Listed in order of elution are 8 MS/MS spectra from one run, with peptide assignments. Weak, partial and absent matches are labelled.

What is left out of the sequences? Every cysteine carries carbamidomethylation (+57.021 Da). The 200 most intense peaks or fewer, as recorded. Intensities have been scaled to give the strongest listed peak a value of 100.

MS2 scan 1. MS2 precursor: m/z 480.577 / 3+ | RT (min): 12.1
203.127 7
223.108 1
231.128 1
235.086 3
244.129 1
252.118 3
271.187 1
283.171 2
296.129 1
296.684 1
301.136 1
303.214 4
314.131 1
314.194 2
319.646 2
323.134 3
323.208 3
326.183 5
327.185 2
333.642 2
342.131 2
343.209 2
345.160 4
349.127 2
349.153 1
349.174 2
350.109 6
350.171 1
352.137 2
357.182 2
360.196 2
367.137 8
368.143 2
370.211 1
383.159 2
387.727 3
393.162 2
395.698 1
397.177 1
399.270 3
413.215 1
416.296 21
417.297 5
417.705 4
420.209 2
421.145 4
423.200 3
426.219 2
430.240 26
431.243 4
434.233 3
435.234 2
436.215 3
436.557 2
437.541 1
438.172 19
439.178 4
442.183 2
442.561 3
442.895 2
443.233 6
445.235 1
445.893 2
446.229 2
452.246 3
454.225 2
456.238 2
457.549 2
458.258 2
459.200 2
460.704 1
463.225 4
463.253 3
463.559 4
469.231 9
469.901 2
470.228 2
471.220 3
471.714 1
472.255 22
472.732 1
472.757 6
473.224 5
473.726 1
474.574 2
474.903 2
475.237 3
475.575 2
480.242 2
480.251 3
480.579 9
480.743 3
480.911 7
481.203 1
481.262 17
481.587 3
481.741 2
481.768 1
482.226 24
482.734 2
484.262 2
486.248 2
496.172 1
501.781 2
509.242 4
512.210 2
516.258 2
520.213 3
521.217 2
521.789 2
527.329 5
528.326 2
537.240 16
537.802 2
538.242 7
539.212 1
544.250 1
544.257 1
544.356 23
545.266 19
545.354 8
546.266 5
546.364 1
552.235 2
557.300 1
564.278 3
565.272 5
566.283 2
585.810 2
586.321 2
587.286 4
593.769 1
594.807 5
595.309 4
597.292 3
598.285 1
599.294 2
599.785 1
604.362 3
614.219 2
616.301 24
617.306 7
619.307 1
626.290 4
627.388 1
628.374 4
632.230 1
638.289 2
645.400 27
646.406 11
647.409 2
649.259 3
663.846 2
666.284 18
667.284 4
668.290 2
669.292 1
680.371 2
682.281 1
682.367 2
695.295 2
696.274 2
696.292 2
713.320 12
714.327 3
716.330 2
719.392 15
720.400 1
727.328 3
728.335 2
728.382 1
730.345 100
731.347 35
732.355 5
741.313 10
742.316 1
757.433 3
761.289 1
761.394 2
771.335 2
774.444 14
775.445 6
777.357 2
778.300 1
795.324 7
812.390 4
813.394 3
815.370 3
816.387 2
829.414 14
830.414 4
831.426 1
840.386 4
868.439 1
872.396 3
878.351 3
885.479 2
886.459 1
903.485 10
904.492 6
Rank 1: NHDAVEETQLKR
Confidence: 99%
Formula: C59H98N20O22
Explained peaks: y2 +KR at 303.214 | y3 +L at 416.296 | y4 +Q at 544.356 | y5 +T at 645.400 | y5^2 at 323.208 | y6 +E at 774.444 | y6^2 at 387.727 | y7 +E at 903.485 | y7^2 at 452.246 | y8^2 +V at 501.781 | y10^2 +DA at 594.807 | y11^3 +H at 442.561 | b3 +NHD at 367.137 | b4 +A at 438.172 | b5 +V at 537.240 | b6 +E at 666.284 | b6^2 at 333.642 | b7 +E at 795.324 | y3-17 at 399.270 | y4-17 at 527.329 | y5-18 at 627.388 | y5-17 at 628.374 | y7-18 at 885.479 | y7-17 at 886.459 | y10-18^2 at 585.810 | b2-17 at 235.086 | b3-18 at 349.127 | b3-17 at 350.109 | b4-17 at 421.145 | b5-17 at 520.213 | b6-17 at 649.259 | b7-17 at 778.300 | b8-18 at 878.351 | a5 at 509.242 | a6 at 638.289 | precursor-18^3 at 474.574 | precursor^3 at 480.579 | int HDAV at 423.200 | b3+i at 368.143 | y3+i at 417.297 | b4+i at 439.178 | y11^3+i at 442.895 | precursor-18^3+i at 474.903 | precursor-18^3+2i at 475.237 | precursor-18^3+3i at 475.575 | precursor^3+i at 480.911 | b5+i at 538.242 | y4+i at 545.354 | y10^2+i at 595.309 | y5+i at 646.406 | y5+2i at 647.409 | b6+i at 667.284 | b6+2i at 668.290 | b6+3i at 669.292 | y6+i at 775.445 | y7+i at 904.492
Another precursor seems to contribute: MVNADSPAR [z=2] - y3 at 343.209 | b3 at 345.160 | y4 at 430.240 | y5 at 545.266 | y6 at 616.301 | y7 at 730.345 | y8 at 829.414

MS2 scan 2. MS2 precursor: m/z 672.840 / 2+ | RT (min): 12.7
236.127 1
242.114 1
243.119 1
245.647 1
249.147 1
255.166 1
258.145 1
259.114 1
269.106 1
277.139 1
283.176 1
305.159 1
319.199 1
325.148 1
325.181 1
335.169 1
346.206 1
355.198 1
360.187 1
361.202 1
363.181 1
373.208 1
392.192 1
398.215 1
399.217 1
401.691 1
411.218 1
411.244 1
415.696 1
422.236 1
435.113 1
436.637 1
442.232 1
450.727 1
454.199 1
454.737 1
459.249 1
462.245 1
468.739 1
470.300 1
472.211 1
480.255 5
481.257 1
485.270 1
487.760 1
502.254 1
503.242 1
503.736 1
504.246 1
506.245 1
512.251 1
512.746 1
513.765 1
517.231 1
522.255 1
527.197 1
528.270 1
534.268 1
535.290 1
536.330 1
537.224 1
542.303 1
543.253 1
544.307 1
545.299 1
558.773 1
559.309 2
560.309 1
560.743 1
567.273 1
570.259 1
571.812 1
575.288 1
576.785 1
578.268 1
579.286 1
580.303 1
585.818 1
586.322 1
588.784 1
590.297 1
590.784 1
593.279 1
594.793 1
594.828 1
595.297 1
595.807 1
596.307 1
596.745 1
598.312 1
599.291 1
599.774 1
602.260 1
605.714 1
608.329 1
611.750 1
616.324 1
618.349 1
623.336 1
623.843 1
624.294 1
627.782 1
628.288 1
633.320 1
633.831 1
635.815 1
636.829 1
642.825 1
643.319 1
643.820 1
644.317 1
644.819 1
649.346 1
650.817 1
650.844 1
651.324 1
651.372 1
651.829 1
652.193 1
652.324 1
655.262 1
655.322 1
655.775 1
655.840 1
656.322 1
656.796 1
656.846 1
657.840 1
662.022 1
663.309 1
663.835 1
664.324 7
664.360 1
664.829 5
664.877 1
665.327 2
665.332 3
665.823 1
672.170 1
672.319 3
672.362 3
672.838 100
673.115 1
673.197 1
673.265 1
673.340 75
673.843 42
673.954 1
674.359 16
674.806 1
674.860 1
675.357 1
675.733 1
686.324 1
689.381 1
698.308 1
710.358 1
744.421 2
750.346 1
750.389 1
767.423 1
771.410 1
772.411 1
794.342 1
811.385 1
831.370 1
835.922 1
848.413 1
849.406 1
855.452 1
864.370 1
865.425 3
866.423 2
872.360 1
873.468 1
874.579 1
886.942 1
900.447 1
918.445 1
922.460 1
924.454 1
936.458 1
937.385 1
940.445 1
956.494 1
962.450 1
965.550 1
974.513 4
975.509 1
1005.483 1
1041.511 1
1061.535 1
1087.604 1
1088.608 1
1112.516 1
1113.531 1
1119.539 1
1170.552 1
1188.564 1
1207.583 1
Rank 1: RHQLNTDASFR
Confidence: 98%
Formula: C56H89N21O18
Explained peaks: y4 at 480.255 | y10 at 1188.564 | y10^2 at 594.793 | b5 at 649.346 | b5^2 at 325.181 | b6 +T at 750.389 | b7 +D at 865.425 | b8 +A at 936.458 | b8^2 at 468.739 | b9^2 +S at 512.251 | b10 +F at 1170.552 | y2-17 at 305.159 | y3-17 at 392.192 | y4-18 at 462.245 | b2-17 at 277.139 | b7-17 at 848.413 | b8-18 at 918.445 | b9-18 at 1005.483 | b9-18^2 at 503.242 | b9-17^2 at 503.736 | b10-18^2 at 576.785 | precursor-18^2 at 663.835 | precursor-17^2 at 664.324 | precursor^2 at 672.838 | y4+i at 481.257 | precursor-17^2+i at 664.829 | precursor-17^2+2i at 665.327 | precursor-17^2+2i at 665.332 | precursor-17^2+3i at 665.823 | b7+i at 866.423

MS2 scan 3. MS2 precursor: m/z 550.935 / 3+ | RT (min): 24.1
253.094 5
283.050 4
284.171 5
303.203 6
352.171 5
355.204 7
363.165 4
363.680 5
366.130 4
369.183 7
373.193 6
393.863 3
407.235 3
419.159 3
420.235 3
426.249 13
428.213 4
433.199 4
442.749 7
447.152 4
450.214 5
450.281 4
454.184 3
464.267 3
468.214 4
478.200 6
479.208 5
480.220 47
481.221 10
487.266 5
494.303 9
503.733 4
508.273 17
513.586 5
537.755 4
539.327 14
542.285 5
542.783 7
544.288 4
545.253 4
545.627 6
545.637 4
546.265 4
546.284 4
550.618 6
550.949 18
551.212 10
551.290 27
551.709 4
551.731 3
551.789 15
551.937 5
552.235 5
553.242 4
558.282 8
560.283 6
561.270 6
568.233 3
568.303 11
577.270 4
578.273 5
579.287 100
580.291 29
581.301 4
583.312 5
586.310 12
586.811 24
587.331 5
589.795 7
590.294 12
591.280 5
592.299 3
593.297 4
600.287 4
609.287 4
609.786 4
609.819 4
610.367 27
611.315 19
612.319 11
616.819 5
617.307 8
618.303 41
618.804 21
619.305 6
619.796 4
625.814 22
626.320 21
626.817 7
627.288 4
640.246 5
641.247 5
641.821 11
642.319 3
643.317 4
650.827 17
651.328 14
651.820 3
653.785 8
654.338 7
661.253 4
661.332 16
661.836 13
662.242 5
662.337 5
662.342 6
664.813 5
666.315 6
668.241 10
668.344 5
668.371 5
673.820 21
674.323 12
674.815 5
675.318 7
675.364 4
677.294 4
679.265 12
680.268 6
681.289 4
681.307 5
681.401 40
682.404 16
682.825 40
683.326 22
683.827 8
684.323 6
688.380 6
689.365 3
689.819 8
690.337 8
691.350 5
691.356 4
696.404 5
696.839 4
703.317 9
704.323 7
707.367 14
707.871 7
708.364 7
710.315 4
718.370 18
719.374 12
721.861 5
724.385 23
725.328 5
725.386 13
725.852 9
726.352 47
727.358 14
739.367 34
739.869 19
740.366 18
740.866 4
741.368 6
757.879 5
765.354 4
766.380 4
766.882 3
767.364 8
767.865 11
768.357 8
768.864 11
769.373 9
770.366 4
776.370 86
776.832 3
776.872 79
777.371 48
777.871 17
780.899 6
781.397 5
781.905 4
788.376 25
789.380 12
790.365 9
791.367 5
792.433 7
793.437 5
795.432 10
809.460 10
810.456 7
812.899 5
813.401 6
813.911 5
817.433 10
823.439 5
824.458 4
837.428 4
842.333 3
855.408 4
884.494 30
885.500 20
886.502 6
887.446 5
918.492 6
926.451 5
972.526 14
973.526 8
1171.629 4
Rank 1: NSDYAQYQAAIAAHK
Confidence: 90%
Formula: C72H107N21O24
Explained peaks: y2 +HK at 284.171 | y3 +A at 355.204 | y4 +A at 426.249 | y5 +I at 539.327 | y6 +A at 610.367 | y7 +A at 681.401 | y8 +Q at 809.460 | y9 +Y at 972.526 | y11 +AQ at 1171.629 | y11^2 at 586.310 | y14^2 +SDY at 768.864 | b6 at 679.265 | b7 +Y at 842.333 | y8-17 at 792.433 | y10-17^2 at 542.285 | b6-18 at 661.253 | b6-17 at 662.242 | precursor-17^3 at 545.253 | b6+i at 680.268 | y7+i at 682.404 | y8-17+i at 793.437 | y8+i at 810.456 | y9+i at 973.526
Another precursor seems to contribute: HDVQVFIEGPGHVPM[+15.9949]HM[+15.9949]IK [z=4] - b2 at 253.094 | b4 at 480.220 | y4 at 544.288 | b5 at 579.287 | b6 at 726.352 | y6 at 788.376 | y7 at 887.446

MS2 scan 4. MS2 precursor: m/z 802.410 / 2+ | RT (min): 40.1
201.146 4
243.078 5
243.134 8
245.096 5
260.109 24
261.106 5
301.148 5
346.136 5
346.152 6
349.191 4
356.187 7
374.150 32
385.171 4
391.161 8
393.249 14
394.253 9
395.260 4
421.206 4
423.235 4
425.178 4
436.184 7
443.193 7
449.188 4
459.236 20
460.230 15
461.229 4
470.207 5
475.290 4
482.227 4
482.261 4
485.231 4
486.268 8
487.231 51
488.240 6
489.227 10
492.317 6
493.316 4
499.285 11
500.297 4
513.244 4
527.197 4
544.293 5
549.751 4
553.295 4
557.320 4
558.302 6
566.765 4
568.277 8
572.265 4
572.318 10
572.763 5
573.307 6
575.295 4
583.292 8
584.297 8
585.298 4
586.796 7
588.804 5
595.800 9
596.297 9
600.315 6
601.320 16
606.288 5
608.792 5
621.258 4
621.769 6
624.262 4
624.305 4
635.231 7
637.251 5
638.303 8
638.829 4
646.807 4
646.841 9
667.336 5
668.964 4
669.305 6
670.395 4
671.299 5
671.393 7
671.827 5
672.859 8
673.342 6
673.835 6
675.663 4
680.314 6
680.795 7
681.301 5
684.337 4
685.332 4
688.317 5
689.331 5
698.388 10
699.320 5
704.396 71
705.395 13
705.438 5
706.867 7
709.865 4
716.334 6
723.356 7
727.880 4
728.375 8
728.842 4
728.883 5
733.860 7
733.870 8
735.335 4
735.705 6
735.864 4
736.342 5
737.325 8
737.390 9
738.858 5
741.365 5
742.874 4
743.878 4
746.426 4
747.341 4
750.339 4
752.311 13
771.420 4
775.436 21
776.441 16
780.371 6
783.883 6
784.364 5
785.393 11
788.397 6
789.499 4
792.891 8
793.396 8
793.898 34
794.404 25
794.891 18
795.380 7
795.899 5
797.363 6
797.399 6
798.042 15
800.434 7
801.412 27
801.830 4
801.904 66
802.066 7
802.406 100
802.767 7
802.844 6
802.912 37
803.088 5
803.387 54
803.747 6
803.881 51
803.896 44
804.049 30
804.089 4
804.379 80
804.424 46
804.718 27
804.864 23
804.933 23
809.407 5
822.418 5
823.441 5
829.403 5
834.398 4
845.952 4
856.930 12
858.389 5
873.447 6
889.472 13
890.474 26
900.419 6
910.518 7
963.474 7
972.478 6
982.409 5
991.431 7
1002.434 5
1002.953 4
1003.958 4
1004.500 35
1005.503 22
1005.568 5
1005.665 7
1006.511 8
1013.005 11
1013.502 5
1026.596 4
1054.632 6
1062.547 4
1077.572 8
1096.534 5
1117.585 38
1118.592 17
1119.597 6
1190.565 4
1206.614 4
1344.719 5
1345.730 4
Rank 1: MQNLLDNAPDVFVK
Confidence: 99%
Formula: C71H114N18O22S
Explained peaks: y3 +FVK at 393.249 | y4 +V at 492.317 | y6 +PD at 704.396 | y7 +A at 775.436 | y8 +N at 889.472 | y9 +D at 1004.500 | y10 +L at 1117.585 | y12 +NL at 1344.719 | y12^2 at 672.859 | b2 +MQ at 260.109 | b3 +N at 374.150 | b4 +L at 487.231 | b5 +L at 600.315 | b8 +DNA at 900.419 | y4-17 at 475.290 | y13-18^2 at 727.880 | y13-17^2 at 728.375 | b2-17 at 243.078 | b4-17 at 470.207 | b5-17 at 583.292 | a3 at 346.152 | a4 at 459.236 | a5 at 572.318 | precursor-17^2 at 793.898 | precursor^2 at 802.406 | y6+i at 705.395 | y13-17^2+i at 728.883 | y7+i at 776.441 | precursor-17^2+i at 794.404 | precursor^2+i at 802.912 | y9+i at 1005.503 | y9+2i at 1006.511 | y10+i at 1118.592 | y10+2i at 1119.597 | y12+i at 1345.730

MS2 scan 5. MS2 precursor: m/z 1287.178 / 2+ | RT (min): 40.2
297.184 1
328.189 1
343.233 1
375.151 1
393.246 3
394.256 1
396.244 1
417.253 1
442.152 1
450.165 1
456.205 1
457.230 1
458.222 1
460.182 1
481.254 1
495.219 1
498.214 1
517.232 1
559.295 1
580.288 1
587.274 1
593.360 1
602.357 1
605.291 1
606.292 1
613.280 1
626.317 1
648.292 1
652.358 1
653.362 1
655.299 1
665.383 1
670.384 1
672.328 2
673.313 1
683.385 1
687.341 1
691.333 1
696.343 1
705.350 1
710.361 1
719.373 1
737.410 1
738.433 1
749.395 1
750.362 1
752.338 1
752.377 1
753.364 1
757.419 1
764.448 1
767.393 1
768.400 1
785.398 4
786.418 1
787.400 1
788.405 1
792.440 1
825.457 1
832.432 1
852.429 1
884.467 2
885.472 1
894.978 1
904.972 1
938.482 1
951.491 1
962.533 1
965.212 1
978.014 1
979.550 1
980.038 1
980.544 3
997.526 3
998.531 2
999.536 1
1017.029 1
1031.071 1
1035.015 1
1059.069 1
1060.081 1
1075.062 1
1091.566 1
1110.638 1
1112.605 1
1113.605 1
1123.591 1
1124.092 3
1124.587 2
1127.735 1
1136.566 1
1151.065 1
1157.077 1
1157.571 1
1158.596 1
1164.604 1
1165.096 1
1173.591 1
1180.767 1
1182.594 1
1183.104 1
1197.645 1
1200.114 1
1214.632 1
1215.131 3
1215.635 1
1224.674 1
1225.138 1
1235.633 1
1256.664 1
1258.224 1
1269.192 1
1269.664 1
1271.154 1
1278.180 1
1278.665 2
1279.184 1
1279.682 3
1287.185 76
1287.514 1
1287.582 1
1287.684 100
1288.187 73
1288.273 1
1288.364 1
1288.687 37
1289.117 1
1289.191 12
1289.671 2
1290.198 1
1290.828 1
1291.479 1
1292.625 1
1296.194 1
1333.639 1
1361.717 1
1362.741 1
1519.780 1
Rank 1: LVDEGTGIVLNTHNIPYGSSIFVK
Confidence: 99%
Formula: C117H185N29O36
Explained peaks: y3 +FVK at 393.246 | y5 +SI at 593.360 | y7 +GS at 737.410 | y9 +PY at 997.526 | y10 +I at 1110.638 | y11 +N at 1224.674 | y12 +H at 1361.717 | y16^2 at 894.978 | y18^2 +GI at 980.038 | y20^2 +GT at 1059.069 | y21^2 +E at 1123.591 | b3 +LVD at 328.189 | b4 +E at 457.230 | b7 +GTG at 672.328 | b8 +I at 785.398 | b9 +V at 884.467 | b22^2 at 1164.604 | b8-18 at 767.393 | b10-18 at 979.550 | b18-18^2 at 938.482 | precursor-18^2 at 1278.180 | precursor-17^2 at 1278.665 | precursor^2 at 1287.185 | int PYGSSI at 605.291 | int PYGSSI+i at 606.292 | b8-18+i at 768.400 | b9+i at 885.472 | y9+i at 998.531 | y9+2i at 999.536 | b22^2+i at 1165.096 | precursor^2+i at 1287.684 | precursor^2+2i at 1288.187 | precursor^2+3i at 1288.687

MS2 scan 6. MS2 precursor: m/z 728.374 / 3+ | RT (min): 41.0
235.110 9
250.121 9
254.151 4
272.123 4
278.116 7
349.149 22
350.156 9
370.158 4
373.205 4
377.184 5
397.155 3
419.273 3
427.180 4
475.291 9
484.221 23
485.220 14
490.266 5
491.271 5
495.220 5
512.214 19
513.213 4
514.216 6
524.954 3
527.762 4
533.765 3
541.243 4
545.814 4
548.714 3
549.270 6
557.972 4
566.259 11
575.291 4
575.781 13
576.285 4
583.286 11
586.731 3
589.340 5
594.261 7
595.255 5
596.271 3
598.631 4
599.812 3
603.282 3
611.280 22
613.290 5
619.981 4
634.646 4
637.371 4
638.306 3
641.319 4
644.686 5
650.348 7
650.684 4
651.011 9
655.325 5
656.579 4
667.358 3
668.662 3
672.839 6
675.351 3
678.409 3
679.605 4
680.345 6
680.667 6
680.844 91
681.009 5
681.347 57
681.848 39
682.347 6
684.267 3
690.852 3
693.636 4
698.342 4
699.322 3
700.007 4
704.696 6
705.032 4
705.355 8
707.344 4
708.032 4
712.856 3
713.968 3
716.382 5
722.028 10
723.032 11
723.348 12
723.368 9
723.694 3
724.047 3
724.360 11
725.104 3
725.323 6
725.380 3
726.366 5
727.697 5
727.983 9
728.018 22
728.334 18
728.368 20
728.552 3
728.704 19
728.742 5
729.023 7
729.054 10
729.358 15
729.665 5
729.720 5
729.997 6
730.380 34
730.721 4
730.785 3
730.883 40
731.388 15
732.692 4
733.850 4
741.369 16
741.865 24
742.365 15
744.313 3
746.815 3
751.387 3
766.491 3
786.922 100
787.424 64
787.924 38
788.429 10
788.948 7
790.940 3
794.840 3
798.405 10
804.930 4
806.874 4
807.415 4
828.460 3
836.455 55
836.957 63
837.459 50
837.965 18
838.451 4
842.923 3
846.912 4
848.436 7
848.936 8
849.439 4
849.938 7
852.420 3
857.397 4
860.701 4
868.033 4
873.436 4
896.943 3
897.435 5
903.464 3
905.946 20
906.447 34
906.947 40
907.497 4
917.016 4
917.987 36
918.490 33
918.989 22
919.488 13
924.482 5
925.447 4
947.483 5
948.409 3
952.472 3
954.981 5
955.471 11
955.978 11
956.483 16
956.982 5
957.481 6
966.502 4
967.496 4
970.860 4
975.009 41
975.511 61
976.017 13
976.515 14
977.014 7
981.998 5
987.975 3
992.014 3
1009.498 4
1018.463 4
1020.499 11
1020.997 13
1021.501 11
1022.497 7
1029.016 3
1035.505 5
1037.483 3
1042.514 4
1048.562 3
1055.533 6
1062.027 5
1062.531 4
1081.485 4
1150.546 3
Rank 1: AYNYVIVPIHDFDQVVYK
Confidence: 90%
Formula: C105H151N23O28
Explained peaks: y9 at 1150.546 | y9^2 at 575.781 | y11^2 +PI at 680.844 | y12^2 +V at 730.380 | y13^2 +I at 786.922 | y14^2 +V at 836.455 | y15^2 +Y at 917.987 | y16^2 +N at 975.009 | y17^3 +Y at 704.696 | b2 +AY at 235.110 | b3 +N at 349.149 | b4 +Y at 512.214 | b5 +V at 611.280 | b6 +I at 724.360 | y16-17^2 at 966.502 | b6-17 at 707.344 | b8-17 at 903.464 | a4 at 484.221 | a5 at 583.286 | int NYV at 377.184 | int YVIV at 475.291 | int NYVI at 490.266 | int PIHDFD at 725.323 | b3+i at 350.156 | a4+i at 485.220 | b4+i at 513.213 | y9^2+i at 576.285 | y11^2+i at 681.347 | y11^2+2i at 681.848 | y11^2+3i at 682.347 | y17^3+i at 705.032 | y12^2+i at 730.883 | y12^2+2i at 731.388 | y13^2+i at 787.424 | y13^2+2i at 787.924 | y13^2+3i at 788.429 | y14^2+i at 836.957 | y14^2+2i at 837.459 | y14^2+3i at 837.965 | y15^2+i at 918.490 | y15^2+2i at 918.989 | y15^2+3i at 919.488 | y16^2+i at 975.511 | y16^2+2i at 976.017 | y16^2+3i at 976.515

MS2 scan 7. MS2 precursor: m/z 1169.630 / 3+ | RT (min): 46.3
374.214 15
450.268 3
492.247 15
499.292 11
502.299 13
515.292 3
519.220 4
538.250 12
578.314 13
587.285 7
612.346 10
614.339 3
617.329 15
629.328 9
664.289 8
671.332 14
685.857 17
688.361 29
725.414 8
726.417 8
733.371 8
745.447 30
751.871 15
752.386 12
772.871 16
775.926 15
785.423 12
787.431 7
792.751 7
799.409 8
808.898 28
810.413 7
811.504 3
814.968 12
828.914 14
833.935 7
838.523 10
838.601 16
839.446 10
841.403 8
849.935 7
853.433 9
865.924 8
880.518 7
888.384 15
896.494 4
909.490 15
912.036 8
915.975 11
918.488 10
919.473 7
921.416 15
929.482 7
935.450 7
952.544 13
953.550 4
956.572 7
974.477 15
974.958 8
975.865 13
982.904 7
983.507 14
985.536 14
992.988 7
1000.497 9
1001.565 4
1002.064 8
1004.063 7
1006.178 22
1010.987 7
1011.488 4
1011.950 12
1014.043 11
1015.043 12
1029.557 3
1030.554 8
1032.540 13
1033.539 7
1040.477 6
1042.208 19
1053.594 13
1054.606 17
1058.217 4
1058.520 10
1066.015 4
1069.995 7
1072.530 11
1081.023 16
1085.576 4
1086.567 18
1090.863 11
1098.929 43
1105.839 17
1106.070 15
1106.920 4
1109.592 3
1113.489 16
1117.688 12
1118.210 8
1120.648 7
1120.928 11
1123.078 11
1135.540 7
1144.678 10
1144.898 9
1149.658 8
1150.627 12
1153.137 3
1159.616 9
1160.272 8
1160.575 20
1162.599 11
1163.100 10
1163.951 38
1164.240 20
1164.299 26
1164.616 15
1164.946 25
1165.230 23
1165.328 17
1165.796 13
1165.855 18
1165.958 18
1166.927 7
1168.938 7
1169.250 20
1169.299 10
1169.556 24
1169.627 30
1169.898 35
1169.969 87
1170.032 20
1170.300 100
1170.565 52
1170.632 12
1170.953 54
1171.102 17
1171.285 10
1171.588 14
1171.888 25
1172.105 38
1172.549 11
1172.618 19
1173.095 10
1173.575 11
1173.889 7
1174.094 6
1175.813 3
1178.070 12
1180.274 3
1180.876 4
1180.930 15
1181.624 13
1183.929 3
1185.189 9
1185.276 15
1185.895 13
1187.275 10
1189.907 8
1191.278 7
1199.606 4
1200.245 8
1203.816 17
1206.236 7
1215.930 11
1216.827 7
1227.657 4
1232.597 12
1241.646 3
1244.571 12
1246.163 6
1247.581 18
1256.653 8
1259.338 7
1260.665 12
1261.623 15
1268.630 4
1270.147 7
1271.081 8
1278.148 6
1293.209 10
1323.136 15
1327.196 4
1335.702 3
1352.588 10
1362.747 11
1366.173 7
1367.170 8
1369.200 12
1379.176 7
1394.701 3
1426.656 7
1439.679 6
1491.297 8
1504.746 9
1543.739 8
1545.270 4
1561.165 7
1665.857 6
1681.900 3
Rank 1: TLPSNVLINTIPLISSLNNPTM[+15.9949]QEIVNELNAK
Confidence: 60%
Explained peaks: y6 at 688.361 | y7 +V at 787.431 | y9 +EI at 1029.557 | y13^2 at 751.871 | y14^2 +N at 808.898 | y15^2 +N at 865.924 | y22^2 at 1227.657 | b7 at 725.414 | b9 +IN at 952.544 | b10 +T at 1053.594 | y6-17 at 671.332 | y18-18^2 at 1000.497 | y21-17^2 at 1162.599 | b11-17 at 1149.658 | precursor-17^3 at 1163.951 | precursor^3 at 1169.627 | b9+i at 953.550 | y21-17^2+i at 1163.100 | precursor^3+i at 1169.969 | precursor^3+2i at 1170.300 | precursor^3+3i at 1170.632

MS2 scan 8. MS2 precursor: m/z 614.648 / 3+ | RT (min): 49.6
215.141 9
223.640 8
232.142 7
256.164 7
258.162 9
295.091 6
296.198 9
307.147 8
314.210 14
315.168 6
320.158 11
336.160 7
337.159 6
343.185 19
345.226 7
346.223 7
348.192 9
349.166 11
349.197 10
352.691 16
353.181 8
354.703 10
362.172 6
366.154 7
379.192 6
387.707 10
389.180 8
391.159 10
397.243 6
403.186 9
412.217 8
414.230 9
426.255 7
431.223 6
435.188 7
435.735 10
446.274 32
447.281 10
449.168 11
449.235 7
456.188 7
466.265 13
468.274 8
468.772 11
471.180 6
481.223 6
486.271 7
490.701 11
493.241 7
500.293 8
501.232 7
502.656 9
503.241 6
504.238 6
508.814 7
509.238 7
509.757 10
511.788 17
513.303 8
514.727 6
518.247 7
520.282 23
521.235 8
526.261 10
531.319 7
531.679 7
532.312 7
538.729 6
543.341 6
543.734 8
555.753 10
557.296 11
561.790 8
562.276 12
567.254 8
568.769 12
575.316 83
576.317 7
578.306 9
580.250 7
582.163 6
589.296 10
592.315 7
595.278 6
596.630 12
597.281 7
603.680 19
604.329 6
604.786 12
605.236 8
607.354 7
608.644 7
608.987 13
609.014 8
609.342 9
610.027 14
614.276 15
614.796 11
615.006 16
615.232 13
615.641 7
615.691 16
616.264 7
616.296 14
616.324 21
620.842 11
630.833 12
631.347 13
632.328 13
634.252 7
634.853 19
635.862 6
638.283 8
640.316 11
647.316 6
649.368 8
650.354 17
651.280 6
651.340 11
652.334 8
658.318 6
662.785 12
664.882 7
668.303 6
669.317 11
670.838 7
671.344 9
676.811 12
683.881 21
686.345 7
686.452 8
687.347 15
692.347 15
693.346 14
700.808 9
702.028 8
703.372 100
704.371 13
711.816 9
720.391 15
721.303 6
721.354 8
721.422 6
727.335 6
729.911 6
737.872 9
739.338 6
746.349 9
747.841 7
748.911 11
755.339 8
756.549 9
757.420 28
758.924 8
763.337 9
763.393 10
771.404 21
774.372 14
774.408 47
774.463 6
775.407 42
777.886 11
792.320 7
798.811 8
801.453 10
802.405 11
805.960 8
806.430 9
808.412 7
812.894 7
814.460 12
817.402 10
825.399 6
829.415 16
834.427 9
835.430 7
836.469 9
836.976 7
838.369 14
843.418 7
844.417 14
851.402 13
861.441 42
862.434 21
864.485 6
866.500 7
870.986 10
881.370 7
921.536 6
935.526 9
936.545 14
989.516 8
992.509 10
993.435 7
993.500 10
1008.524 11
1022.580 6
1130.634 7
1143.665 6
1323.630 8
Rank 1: LSLSTFANFSAQETLGR
Confidence: 99%
Formula: C81H128N22O27
Explained peaks: y2 +GR at 232.142 | y3 +L at 345.226 | y4 +T at 446.274 | y4^2 at 223.640 | y5 +E at 575.316 | y6 +Q at 703.372 | y7 +A at 774.408 | y7^2 at 387.707 | y8 +S at 861.441 | y8^2 at 431.223 | y9 +F at 1008.524 | y10^2 +N at 561.790 | y12^2 +FA at 670.838 | y13^2 +T at 721.354 | b3 +LSL at 314.210 | b6 +STF at 649.368 | b7 +A at 720.391 | b8 +N at 834.427 | y5-18 at 557.296 | y6-17 at 686.345 | y6-18^2 at 343.185 | y7-17^2 at 379.192 | y8-18 at 843.418 | y8-17 at 844.417 | y12-17 at 1323.630 | y15-17^2 at 812.894 | b3-18 at 296.198 | b6-18 at 631.347 | b8-17 at 817.402 | precursor-18^3 at 608.644 | precursor-17^3 at 608.987 | int TFA at 320.158 | y4+i at 447.281 | y5+i at 576.317 | y12^2+i at 671.344 | y6+i at 704.371 | y7+i at 775.407 | b8+i at 835.430

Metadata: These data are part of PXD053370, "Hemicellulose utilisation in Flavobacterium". The biological source of the sample is Flavobacterium sp. F52. Sample conditions: strain: DSM2064 (UW101); material: whole cells; medium: minimal A medium with xyloglucan. Peptides were produced with trypsin as the protease. The peptides were measured on Orbitrap Fusion.